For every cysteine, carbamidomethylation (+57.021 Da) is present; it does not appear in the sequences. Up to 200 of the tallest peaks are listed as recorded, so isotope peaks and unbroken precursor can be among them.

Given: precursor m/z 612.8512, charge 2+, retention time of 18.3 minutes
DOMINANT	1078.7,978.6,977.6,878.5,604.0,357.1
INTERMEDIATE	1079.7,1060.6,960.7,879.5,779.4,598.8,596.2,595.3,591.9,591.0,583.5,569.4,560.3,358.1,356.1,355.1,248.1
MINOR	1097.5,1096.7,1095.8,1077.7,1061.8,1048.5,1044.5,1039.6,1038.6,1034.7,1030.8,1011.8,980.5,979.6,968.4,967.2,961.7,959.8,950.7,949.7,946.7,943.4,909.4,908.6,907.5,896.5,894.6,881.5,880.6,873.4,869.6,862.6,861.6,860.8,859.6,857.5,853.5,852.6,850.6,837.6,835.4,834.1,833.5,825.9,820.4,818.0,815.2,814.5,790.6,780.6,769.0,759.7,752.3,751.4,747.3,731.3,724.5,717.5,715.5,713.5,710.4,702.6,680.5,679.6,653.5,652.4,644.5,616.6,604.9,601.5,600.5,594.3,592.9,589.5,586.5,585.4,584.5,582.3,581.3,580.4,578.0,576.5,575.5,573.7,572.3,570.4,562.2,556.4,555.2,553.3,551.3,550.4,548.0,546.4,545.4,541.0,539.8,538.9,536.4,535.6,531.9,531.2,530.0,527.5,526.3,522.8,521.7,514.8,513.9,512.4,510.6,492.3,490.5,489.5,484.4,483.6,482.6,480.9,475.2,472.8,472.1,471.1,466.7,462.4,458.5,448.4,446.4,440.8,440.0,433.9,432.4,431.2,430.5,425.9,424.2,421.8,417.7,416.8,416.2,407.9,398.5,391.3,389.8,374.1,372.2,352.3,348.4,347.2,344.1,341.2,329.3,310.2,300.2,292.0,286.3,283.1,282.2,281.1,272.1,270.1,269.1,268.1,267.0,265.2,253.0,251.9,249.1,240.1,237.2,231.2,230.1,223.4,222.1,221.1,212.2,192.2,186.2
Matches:
- YTTSRAVVVTK	99%
Modifications: none
Chemical formula: C54H93N15O17
Calculated mass: 1223.6874 Da
Explained intensity: 35%
Bond coverage: 6 of 10
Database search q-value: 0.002
Protein: L-cystine-binding protein TcyA (tcyA, P42199)
Residues: 128-138
Order taken from the database: Y1-T2, T3-A6
Fragment ions: a2 = 237.2, y2 = 248.1, b2 = 265.2, y3 = 347.2, b8++ = 440.0, y4 = 446.4, y5 = 545.4, precursor-H2O++ = 604.0, b7 = 779.4, b7 isotope = 780.6, b8 = 878.5, b8 isotope = 879.5, y9 = 960.7, y9 isotope = 961.7, b9 = 977.6, b9 isotope = 978.6, b10-H2O = 1060.6, b10 = 1078.7, b10 isotope = 1079.7

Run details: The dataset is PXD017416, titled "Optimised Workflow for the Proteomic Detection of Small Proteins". organism=Bacillus subtilis subsp. subtilis str. 168. Experimental condition: strain: 168 trp+; material: cells; extract: Lys-C digest; method: LTQ Orbitrap Elite, CID. Fragmentation = CID. Fragment m/z values are accurate only to about 0.5.